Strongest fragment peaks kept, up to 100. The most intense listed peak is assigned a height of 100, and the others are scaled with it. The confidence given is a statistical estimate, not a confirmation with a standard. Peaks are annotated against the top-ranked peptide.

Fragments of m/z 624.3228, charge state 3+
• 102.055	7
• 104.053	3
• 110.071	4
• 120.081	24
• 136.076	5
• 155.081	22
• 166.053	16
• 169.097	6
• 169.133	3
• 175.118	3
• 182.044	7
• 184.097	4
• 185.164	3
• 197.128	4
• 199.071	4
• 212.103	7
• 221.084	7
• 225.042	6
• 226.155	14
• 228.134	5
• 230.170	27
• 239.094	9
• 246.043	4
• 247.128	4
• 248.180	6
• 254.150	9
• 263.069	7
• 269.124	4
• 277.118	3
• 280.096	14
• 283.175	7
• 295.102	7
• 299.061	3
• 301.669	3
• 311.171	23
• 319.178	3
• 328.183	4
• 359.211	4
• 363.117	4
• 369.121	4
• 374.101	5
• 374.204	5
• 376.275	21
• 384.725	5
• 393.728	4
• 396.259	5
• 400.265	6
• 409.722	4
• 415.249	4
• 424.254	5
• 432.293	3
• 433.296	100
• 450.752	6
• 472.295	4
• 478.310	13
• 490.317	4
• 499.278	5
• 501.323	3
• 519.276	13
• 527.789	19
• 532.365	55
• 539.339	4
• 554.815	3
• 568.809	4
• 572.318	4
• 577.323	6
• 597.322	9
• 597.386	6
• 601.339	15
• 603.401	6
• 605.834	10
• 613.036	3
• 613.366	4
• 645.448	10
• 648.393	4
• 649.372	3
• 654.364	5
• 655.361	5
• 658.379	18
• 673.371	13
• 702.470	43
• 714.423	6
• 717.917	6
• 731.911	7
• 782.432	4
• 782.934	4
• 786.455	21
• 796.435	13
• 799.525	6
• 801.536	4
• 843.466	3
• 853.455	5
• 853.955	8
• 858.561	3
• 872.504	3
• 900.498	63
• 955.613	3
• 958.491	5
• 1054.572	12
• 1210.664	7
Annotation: 102.06 is E immonium | 104.05 is M immonium | 120.08 is F immonium | 166.05 is y(1) | 230.17 is tag ion | 263.07 is y(2)-17 | 280.10 is y(2) | 359.21 is b(1) | 472.30 is b(2) | 601.34 is b(3) | 649.37 is b(7)-18^2 | 658.38 is b(7)^2 | 714.42 is b(4) | 731.91 is b(8)^2 | 796.44 is b(9)^2 | 843.47 is b(5) | 853.46 is b(10)^2 | 853.96 is b(10)^2 iso1 | 958.49 is b(6)
Interpretation: (tmt)-EIELEDK(tmt)FENM(ox)
Chance of being right: 99%
Mods: a TMT 6/10/11-plex tag on the N-terminus, a TMT 6/10/11-plex tag on K7 and oxidation on M11; Bond coverage: 10 of 10; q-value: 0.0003; Source protein: Chaperonin GroEL (groL, A0A6P1ZMB9); Position in protein: 58-68; Protein's organism: Oceanidesulfovibrio marinus; Cleavage: one end was not made by the enzyme; Residues the ladder does not order: none

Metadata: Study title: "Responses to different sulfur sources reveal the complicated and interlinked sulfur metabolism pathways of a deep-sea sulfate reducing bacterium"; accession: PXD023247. Organism of origin: Oceanidesulfovibrio marinus. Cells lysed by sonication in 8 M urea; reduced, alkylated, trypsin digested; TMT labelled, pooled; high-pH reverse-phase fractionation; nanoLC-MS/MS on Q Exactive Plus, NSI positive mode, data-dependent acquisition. Experimental condition: run type: fraction series; strain: CS1; material: cells. Protease: trypsin. Acquisition: HCD on Q Exactive Plus.